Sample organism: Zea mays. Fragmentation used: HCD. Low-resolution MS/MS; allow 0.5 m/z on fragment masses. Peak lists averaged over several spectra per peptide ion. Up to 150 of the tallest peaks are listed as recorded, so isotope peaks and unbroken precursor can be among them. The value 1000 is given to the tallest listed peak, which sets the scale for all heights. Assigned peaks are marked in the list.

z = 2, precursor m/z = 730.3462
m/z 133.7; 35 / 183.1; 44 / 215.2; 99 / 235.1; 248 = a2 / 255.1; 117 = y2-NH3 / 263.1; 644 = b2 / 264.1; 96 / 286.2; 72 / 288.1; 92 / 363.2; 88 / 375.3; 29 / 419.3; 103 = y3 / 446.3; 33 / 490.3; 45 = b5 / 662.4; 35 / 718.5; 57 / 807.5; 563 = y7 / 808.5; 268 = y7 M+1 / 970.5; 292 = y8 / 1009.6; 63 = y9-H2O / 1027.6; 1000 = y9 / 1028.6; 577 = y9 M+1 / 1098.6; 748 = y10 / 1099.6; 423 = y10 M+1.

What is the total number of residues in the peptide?
It has 13 residues.

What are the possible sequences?
1) FDVAGYTEGTFPR | confident

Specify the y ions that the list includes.
y3, y7, y8, y9 and y10.

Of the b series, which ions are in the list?
b2 and b5.